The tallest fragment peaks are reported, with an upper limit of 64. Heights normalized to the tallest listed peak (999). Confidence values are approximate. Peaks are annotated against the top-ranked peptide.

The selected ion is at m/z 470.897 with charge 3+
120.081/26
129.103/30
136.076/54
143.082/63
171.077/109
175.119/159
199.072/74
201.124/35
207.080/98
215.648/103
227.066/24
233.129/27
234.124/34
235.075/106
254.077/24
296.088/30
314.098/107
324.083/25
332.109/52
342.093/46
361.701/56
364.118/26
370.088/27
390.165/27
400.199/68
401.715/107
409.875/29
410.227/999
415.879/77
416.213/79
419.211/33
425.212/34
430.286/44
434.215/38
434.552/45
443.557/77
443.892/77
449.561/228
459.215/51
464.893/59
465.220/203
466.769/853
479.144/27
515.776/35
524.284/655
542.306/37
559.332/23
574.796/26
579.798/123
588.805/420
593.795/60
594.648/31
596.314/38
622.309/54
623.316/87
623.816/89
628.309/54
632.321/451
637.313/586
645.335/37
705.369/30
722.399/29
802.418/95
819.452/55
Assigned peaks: imm(Y) 136.076, b2-CH4SO 171.077, y1 175.119, a2 207.080, y3++ 215.648, b2 235.075, internal SED-H2O 314.098, internal SED 332.109, y5++ 361.701, b3 364.118, internal PYE 390.165, y6-NH3++ 401.715, y6++ 410.227, y3 430.286, p-CH4SO+++ 449.561, p-H2O+++ 464.893, p-NH3+++ 465.220, y7++ 466.769, b4 479.144, y8++ 524.284, y4-NH3 542.306, y4 559.332, y9-H2O++ 579.798, y9++ 588.805, y10-H2O++ 623.316, y10-H2O++ iso1 623.816, y10++ 632.321, internal PYEVR 645.335, y5-NH3 705.369, y5 722.399, y6-NH3 802.418, y6 819.452
Plausible peptides:
1. M(ox)SEDLPYEVRR (prob. 99%)
PTMs: oxidation on M1
Theoretical neutral mass: 1409.6609 Da
Matched intensity: 74%
Backbone bonds with an ion: 9 of 10
From protein: Aspartoacylase (ASPA, P45381)
Organism: Homo sapiens
Measured neutral mass: 1409.669 Da

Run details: Source species: Homo sapiens. Peptides were generated by digestion with trypsin. Fragmentation was done with HCD.